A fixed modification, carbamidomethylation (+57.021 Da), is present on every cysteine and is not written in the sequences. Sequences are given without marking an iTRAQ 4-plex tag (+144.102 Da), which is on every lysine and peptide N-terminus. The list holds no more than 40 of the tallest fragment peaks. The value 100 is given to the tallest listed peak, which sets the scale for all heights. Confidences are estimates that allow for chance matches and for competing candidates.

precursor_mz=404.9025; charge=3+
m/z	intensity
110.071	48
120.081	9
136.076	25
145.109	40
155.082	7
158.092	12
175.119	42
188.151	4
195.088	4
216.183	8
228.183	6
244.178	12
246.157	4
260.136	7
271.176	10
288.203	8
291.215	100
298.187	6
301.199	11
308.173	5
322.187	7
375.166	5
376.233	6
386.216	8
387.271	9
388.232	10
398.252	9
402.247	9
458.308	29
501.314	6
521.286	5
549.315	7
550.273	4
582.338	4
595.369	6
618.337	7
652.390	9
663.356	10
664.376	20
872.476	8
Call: VPGYGHAVLR
Match probability: 99%
Modifications: only the fixed ones | Molecular formula: C53[13C]3H89N16[15N]O13 | Monoisotopic mass: 1211.6897 Da | Share of listed intensity explained: 57% | Cleavages seen: 9 of 9 | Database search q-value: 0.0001 | Measured neutral mass: 1211.686 Da | Termini: one end was not made by the enzyme
Ions assigned:
175.12	y1
288.20	y2
387.27	y3
458.31	y4
595.37	y5
298.19	y5++
652.39	y6
872.48	y8
244.18	b1
398.25	b3
618.34	b5
158.09	y1-NH3
271.18	y2-NH3
216.18	a1
155.08	internal PG
195.09	internal GH
308.17	internal HAV
375.17	internal PGYG
110.07	imm(H)
136.08	imm(Y)
145.11	tag ion

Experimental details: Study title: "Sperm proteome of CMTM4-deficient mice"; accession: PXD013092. Sample species: Mus musculus. The protease used was trypsin. Acquired on Q Exactive.